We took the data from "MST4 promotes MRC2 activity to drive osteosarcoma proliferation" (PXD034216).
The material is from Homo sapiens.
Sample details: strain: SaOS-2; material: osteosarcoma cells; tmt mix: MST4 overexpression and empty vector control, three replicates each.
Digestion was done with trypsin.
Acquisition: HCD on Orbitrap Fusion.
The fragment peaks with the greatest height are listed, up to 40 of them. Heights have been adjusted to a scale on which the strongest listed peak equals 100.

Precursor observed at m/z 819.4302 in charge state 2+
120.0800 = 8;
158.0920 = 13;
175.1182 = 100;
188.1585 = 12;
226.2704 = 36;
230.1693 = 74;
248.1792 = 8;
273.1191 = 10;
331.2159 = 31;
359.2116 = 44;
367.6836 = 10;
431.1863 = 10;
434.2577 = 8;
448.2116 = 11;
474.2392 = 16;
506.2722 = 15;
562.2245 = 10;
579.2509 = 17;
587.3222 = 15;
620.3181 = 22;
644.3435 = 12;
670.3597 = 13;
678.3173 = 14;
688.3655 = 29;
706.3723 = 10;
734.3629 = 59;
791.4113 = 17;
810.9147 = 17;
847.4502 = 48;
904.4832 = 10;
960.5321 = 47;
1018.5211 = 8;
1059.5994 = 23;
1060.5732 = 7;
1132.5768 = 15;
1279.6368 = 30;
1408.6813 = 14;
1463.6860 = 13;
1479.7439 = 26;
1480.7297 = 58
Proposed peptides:
#1 (tmt)-EFNNLLVMGTDR	0.99
PTMs: a TMT 6/10/11-plex tag on the N-terminus
Elemental formula: C68[13C]4H117N18[15N]O22S
Theoretical neutral mass: 1636.8446 Da
Precursor error: +0.8 ppm
Explained intensity: 70%
Bond coverage: 9 of 11
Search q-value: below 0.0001
Protein match: Liprin-alpha-1 (PPFIA1, Q13136)
Location: 1113-1124
Organism: Homo sapiens
Annotated peaks: immonium F at 120.0800, y(1)-NH3 at 158.0920, y(1) at 175.1182, intact tag at 230.1693, y(2)-NH3 at 273.1191, a(1) at 331.2159, b(1) at 359.2116, y(4)-NH3 at 431.1863, y(4) at 448.2116, b(2) at 506.2722, y(5)-NH3 at 562.2245, y(5) at 579.2509, b(3) at 620.3181, y(6) at 678.3173, a(4) at 706.3723, b(4) at 734.3629, y(7) at 791.4113, parent-NH3^2 at 810.9147, b(5) at 847.4502, y(8) at 904.4832, b(6) at 960.5321, y(9) at 1018.5211, b(7) at 1059.5994, y(10) at 1132.5768, y(11) at 1279.6368